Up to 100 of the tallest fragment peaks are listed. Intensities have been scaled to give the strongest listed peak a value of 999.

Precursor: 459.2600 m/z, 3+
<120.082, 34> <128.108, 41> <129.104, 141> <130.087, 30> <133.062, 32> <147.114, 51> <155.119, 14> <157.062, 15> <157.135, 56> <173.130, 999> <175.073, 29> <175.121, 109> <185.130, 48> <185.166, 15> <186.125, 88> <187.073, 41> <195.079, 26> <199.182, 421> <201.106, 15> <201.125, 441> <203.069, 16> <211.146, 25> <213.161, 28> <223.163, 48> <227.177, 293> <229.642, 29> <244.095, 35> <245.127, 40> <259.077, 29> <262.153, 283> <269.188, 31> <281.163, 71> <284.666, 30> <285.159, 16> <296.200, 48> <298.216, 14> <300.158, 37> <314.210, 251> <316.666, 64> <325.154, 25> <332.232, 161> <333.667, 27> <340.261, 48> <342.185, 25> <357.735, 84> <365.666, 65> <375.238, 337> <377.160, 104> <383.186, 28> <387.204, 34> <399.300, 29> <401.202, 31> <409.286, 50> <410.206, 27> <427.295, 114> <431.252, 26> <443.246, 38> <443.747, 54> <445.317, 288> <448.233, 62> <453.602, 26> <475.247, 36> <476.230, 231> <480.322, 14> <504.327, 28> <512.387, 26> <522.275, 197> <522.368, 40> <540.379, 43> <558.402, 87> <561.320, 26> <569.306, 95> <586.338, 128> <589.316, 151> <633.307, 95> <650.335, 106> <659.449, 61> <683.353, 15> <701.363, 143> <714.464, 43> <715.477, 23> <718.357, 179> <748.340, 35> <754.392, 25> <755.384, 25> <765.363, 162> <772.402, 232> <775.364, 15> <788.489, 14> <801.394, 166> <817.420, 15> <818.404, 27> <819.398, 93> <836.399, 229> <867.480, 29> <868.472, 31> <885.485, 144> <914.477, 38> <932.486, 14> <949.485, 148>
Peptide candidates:
  TVLLLADQM(ox)ISR (0.90)
PTMs: oxidation on M9 | Elemental formula: C59H106N16O19S | Calculated monoisotopic mass: 1374.7541 Da | Explained intensity: 63% | Residues whose order the peaks leave open: T1-V2
Peaks accounted for: [(175.121, "y1 +R"), (262.153, "y2 +S"), (375.238, "y3 +I"), (522.275, "y4 +M(ox)"), (650.335, "y5 +Q"), (765.363, "y6 +D"), (383.186, "y6^2+"), (836.399, "y7 +A"), (949.485, "y8 +L"), (475.247, "y8^2+"), (201.125, "b2 +TV"), (314.210, "b3 +L"), (427.295, "b4 +L"), (540.379, "b5 +L"), (245.127, "y2-NH3"), (586.338, "y5-CH4SO"), (633.307, "y5-NH3"), (316.666, "y5-H2O^2+"), (701.363, "y6-CH4SO"), (748.340, "y6-NH3"), (772.402, "y7-CH4SO"), (885.485, "y8-CH4SO"), (443.246, "y8-CH4SO^2+"), (296.200, "b3-H2O"), (409.286, "b4-H2O"), (522.368, "b5-H2O"), (173.130, "a2"), (399.300, "a4"), (512.387, "a5"), (157.135, "int. LA-CO"), (185.130, "int. LA"), (185.166, "int. VL-CO"), (187.073, "int. AD"), (199.182, "int. LL-CO"), (213.161, "int. VL"), (227.177, "int. LL"), (244.095, "int. DQ"), (298.216, "int. LLA"), (300.158, "int. LAD"), (340.261, "int. LLL")]

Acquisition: The sample was obtained from Homo sapiens. Proteolysis: trypsin. The fragments were produced by HCD.